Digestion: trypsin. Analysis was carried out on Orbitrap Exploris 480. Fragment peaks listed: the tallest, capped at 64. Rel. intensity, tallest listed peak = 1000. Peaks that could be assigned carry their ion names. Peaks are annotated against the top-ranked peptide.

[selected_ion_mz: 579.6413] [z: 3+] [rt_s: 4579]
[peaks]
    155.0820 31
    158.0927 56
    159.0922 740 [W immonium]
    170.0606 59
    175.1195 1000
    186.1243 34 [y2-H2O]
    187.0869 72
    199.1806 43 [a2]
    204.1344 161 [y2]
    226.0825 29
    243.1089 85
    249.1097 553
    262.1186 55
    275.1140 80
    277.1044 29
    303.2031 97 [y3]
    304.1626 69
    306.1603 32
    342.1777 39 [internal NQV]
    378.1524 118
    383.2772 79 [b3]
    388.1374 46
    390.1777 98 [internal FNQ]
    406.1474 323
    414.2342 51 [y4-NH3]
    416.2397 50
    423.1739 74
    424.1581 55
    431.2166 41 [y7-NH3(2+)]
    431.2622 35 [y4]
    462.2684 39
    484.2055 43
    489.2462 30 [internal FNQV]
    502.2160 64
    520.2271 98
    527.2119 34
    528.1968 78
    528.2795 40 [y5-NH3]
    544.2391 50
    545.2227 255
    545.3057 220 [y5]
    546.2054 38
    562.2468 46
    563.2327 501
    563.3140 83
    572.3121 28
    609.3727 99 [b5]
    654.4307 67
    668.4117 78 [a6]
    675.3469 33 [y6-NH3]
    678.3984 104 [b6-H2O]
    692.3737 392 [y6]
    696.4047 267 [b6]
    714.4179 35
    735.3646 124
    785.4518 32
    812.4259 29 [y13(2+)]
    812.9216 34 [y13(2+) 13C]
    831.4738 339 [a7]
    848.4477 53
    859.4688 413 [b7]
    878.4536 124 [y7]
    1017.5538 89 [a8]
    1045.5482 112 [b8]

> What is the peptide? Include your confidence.
1. ILRPESYWFNQVGK: near certain

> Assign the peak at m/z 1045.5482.
Identity of m/z 1045.5482: b8 - the first 8 residues (ILRPESYW), charge 1+.

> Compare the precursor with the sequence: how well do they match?
Using the theoretical m/z of 579.6421, one obtains an error of -1.4 ppm.

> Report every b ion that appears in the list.
b3, b5, b6, b7 and b8.

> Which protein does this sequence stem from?
Photosystem I reaction center subunit IV, chloroplastic (PSAE, P12352), residues 45 to 58.